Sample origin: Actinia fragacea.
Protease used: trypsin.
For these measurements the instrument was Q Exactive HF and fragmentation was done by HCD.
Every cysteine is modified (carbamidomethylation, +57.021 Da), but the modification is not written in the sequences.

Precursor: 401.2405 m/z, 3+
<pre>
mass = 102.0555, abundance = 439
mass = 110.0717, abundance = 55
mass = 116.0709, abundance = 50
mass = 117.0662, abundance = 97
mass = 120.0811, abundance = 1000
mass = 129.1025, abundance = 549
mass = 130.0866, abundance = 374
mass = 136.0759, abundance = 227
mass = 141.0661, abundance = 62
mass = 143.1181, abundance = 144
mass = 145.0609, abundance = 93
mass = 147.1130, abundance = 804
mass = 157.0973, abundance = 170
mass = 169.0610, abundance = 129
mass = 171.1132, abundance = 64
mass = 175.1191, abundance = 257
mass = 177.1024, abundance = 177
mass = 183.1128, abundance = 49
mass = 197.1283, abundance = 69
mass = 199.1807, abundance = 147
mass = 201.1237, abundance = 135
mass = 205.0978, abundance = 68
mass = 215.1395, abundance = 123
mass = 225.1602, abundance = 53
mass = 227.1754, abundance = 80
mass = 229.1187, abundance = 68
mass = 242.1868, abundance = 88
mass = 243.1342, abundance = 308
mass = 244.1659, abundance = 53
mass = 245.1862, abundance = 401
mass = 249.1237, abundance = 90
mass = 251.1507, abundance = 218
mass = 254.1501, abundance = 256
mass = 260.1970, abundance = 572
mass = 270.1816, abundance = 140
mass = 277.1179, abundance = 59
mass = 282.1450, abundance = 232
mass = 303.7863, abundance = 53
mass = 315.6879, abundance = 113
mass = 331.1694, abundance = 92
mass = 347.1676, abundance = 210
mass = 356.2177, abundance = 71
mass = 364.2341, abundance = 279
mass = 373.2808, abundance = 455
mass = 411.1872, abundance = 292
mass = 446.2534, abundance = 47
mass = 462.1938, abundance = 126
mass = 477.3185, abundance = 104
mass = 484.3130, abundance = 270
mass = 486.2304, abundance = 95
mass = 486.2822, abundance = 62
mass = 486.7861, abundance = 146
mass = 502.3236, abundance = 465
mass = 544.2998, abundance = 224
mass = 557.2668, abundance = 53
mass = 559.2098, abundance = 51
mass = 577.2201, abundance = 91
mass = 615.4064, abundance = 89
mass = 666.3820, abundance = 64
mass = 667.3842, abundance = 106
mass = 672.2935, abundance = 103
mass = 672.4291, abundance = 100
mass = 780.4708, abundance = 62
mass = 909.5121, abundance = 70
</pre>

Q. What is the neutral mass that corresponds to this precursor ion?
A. 1200.700 Da, where the mass equals 3 times (m/z − 1.00728).

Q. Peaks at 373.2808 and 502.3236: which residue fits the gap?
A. Gap of 129.0428 observed, consistent with residue mass 129.0426 for glutamate (E).

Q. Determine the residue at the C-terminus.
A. Lysine, symbol K.

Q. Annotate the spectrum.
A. 102.0555 = immonium E, 129.1025 = y1-H2O, 130.0866 = y1-NH3, 147.1130 = y1, 242.1868 = y2-H2O, 260.1970 = y2, 356.2177 = internal-LEI, 373.2808 = y3, 484.3130 = y4-H2O, 486.7861 = y8²⁺, 502.3236 = y4, 615.4064 = y5

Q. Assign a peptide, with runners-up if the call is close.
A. KTEEVLEILK (confidence 99%)

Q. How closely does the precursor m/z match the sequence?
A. Calc. m/z 401.2395, error +2.6 ppm.

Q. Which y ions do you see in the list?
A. y1, y2, y3, y4, y5 and y8.